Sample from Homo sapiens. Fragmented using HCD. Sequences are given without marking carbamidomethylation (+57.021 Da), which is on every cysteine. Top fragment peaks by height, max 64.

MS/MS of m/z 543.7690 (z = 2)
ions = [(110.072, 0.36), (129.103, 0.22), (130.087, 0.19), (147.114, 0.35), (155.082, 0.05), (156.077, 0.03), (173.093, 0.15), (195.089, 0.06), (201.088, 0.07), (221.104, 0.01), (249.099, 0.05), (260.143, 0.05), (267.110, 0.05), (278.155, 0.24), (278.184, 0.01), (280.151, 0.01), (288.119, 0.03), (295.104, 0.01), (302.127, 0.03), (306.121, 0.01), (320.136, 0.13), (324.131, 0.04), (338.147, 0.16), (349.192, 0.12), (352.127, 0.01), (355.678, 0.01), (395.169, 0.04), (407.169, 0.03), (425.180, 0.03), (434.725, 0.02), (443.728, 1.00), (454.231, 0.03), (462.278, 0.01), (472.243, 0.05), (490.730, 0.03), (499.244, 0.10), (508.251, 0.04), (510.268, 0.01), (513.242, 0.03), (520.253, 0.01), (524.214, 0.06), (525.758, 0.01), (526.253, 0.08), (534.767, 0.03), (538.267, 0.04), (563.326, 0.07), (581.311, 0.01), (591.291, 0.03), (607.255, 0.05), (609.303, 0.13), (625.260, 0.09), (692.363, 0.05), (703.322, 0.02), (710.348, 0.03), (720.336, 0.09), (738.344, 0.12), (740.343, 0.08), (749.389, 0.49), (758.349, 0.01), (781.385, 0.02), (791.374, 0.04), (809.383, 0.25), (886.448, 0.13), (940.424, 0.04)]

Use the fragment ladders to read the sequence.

Precursor record: m/z 543.7690 | charge 2+ | neutral mass 1085.523 Da.

y series from the C-terminal end, starting value H2O + H+ (19.018):
y1 147.114: +128.096 = K
y2 278.155: +131.041 = M
y3 349.192: +71.037 = A
y4 462.278: +113.086 = L/I
y5 563.326: +101.048 = T
y6 692.363: +129.037 = E
y7 749.389: +57.026 = G
y8 886.448: +137.059 = H
Mass difference, last y ion to MH+: 200.08 = a gap that may be A + E (this step gives no order)

b ions: N-terminus first, starting mass one proton (1.007):
b2 201.088: +200.081 = a gap that may be A + E (this step gives no order)
b3 338.147: +137.059 = H
b4 395.169: +57.022 = G
b5 524.214: +129.045 = E
b6 625.260: +101.046 = T
b7 738.344: +113.084 = L/I
b8 809.383: +71.039 = A
b9 940.424: +131.041 = M
Final b -> MH+ less water: 128.10 = K

From these steps alone: <200.081>HGETLAMK. Read L as L or I.

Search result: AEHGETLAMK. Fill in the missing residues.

Gap 200.081 -> AE (200.080)
The whole peptide comes to 1085.518 Da, against 1085.523 measured.

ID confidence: near certain
Annotation: 110.072 [imm. H], 129.103 [y1-H2O], 130.087 [y1-NH3], 147.114 [y1], 173.093 [a2], 195.089 [internal HG], 201.088 [b2], 249.099 [internal EH-H2O], 260.143 [y2-H2O], 267.110 [internal EH], 278.155 [y2], 288.119 [internal GET], 306.121 [internal EHG-H2O], 320.136 [b3-H2O], 324.131 [internal EHG], 338.147 [b3], 349.192 [y3], 395.169 [b4], 425.180 [internal HGET], 434.725 [y8-H2O^2+], 443.728 [y8^2+], 462.278 [y4], 499.244 [y9-H2O^2+], 508.251 [y9^2+], 524.214 [b5], 534.767 [p-H2O^2+], 563.326 [y5], 607.255 [b6-H2O], 625.260 [b6], 692.363 [y6], 710.348 [a7], 720.336 [b7-H2O], 738.344 [b7], 749.389 [y7], 781.385 [a8], 791.374 [b8-H2O], 809.383 [b8], 886.448 [y8], 940.424 [b9]